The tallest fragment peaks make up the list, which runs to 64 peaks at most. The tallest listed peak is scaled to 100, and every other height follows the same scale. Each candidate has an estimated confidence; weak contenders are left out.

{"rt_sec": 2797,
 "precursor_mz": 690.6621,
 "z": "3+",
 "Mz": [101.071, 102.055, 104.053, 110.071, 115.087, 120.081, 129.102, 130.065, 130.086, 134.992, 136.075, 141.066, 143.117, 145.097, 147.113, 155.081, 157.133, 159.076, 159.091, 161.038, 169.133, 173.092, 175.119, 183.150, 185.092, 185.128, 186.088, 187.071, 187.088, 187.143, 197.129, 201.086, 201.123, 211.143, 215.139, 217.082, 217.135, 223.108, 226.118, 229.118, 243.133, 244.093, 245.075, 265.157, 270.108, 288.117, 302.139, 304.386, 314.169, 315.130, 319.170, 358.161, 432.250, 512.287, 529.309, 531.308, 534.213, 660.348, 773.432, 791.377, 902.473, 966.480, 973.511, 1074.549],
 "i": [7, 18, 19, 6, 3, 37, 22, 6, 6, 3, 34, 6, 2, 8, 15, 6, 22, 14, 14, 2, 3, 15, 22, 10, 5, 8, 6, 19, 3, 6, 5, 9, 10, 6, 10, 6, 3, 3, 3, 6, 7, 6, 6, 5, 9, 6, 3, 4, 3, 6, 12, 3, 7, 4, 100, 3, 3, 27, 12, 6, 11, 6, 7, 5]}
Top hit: GETTDELSYTAELMPLSGR
Match confidence: confident
PTMs: none
Theoretical neutral mass: 2068.9623 Da
Error: +1.0 ppm
Bond coverage: 11 of 18
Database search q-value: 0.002
Observed mass: 2068.964 Da
Residues whose order the peaks leave open: G1-E2, T4-Y9, S17-G18
What each peak is:
175.12  y1
319.17  y3
432.25  y4
529.31  y5
265.16  y5 2+
660.35  y6
773.43  y7
902.47  y8
973.51  y9
1074.55  y10
187.07  b2
288.12  b3
512.29  y5-NH3
270.11  b3-H2O
159.08  a2
145.10  internal TA-CO
155.08  internal TA-H2O
173.09  internal TA
183.15  internal PL-CO
201.09  internal AE
201.12  internal LS
211.14  internal PL
215.14  internal EL-CO
217.08  internal TD
243.13  internal EL
245.08  internal DE
314.17  internal AEL
358.16  internal DEL
102.06  imm(E)
104.05  imm(M)
136.08  imm(Y)

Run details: The sample under study is from Prorocentrum donghaiense. Trypsin digestion, Strata-X C18 desalting, high-pH reversed-phase fractionation into 10 fractions, each analysed twice by nano-LC-MS/MS on a Q Exactive HF, data-dependent top-30 acquisition, label-free. Sample details: material: cells (field phytoplankton); setting: coastal sea, dinoflagellate bloom area; extract: tryptic peptides, high-pH reversed-phase fraction. Protein cleavage by trypsin. Instrument = Q Exactive HF; fragmentation = HCD.